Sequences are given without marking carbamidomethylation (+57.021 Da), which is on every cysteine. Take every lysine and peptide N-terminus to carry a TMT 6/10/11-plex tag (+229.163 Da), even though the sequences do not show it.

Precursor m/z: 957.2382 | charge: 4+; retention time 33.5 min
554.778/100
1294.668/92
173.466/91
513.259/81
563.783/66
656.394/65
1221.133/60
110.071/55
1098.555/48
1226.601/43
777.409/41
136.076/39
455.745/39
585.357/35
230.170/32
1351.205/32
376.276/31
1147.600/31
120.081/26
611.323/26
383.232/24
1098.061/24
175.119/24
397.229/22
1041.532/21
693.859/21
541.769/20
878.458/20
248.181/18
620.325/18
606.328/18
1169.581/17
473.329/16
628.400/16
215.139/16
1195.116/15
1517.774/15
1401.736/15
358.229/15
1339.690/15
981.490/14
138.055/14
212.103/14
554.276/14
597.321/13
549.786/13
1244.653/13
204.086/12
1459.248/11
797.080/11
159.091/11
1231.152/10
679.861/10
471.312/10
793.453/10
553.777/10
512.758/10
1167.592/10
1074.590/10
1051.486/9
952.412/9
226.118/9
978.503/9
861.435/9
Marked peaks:
1294.668  y_22^2+
656.394  b_4
1221.133  y_21^2+
110.071  H immonium
1098.555  y_19^2+ iso1
1226.601  y_11
777.409  y_6
136.076  Y immonium
585.357  b_3
230.170  whole tag
1351.205  y_23^2+
1147.600  y_20^2+
120.081  F immonium
1098.061  y_19^2+
175.119  y_1
397.229  b_5^2+
878.458  y_7
1169.581  y_10
628.400  a_4
215.139  internal-TI
1401.736  y_24^2+
358.229  b_1
1339.690  y_12
212.103  internal-PN
554.276  b_8-H2O^2+ iso1
1459.248  y_25^2+
471.312  b_2
793.453  b_5
553.777  b_8-H2O^2+
861.435  y_7-NH3
Likeliest peptide: QLNAHN[Deamidated]DTIFFVNNRPFQVIGAGYTPNMFLR selected as M+1
Estimated confidence: 85%
Elemental formula: C172[13C]4H263N46[15N]O47S; Calculated monoisotopic mass: 3823.9460 Da; Share of listed intensity explained: 52%; Cleavages seen: 18 of 30; From protein: Hydrolase-like protein (CTHT_0049390, G0SB94); Location: 331-361; Protein's organism: Chaetomium thermophilum; Residues whose order the peaks leave open: N13-V19, A22-Y24, P26-L30

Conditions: The sample was sourced from Thermochaetoides thermophila. Enzyme used for proteolysis: trypsin. Setup: Q Exactive Plus, HCD.